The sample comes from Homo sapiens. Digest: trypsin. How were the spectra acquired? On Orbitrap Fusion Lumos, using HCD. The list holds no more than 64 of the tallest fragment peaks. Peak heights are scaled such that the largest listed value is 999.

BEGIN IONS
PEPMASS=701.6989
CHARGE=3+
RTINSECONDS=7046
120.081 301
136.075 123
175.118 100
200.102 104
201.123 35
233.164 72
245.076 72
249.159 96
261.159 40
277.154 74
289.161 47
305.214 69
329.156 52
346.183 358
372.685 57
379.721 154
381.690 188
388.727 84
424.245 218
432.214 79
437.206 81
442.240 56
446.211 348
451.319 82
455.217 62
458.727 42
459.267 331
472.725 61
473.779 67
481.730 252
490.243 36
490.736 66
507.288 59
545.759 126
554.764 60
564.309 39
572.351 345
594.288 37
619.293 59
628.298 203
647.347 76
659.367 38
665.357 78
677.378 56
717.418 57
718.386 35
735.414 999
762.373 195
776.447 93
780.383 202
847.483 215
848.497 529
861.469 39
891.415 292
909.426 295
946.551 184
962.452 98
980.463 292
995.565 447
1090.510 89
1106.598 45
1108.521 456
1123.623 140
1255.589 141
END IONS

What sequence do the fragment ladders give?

In neutral form, the 3+ precursor at m/z 701.6989 has a mass of 2102.075 Da.

y series | from C-terminus | start H2O + H+ (19.018):
y1 175.118: +156.100 = R
y2 289.161: +114.043 = N
y3 346.183: +57.022 = G
y4 459.267: +113.084 = L/I
y5 572.351: +113.084 = L/I
y6 735.414: +163.063 = Y
y7 848.497: +113.083 = L/I
y8 995.565: +147.068 = F
y9 1123.623: +128.058 = Q
What remains between the final y ion and the whole peptide (MH+)? 979.46 = unidentified residues

From a start of one proton (1.007), the b ions read from the N-terminal end:
b ion 507.288: +506.281 = a gap that fits A + M, or D + S, after taking off the terminal +304.21 (order open)
b ion 564.309: +57.021 = G
b ion 665.357: +101.048 = T
b ion 780.383: +115.026 = D
b ion 909.426: +129.043 = E
b ion 980.463: +71.037 = A
b ion 1108.521: +128.058 = Q
b ion 1255.589: +147.068 = F

So far the sequence reads [506.281 Da]GTDEAQFLYLLGNR, with masses in place of the unread parts. Each L may be isoleucine.

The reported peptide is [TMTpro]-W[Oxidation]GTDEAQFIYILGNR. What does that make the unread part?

The gap of 506.281 is [TMTpro]-W[Oxidation], calculated 506.281.
Peptide mass: 2102.076 Da (calculated).

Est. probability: 0.90
Assignments:
735.41  y6
848.50  y7
1108.52  b7
995.57  y8
346.18  y3
572.35  y5
459.27  y4
120.08  imm(F)
909.43  b5
891.42  b5-H2O
980.46  b6
780.38  b4
762.37  b4-H2O
1255.59  b8
1123.62  y9
136.08  imm(Y)
200.10  internal-AQ
175.12  y1
962.45  b6-H2O
249.16  internal-IY-CO
1090.51  b7-H2O
665.36  b3
647.35  b3-H2O
277.15  internal-IY
233.16  internal-FI-CO
245.08  internal-DE
305.21  tag ion
507.29  b1
442.24  y4-NH3
329.16  y3-NH3
289.16  y2
1106.60  y9-NH3
261.16  internal-FI
564.31  b2
718.39  y6-NH3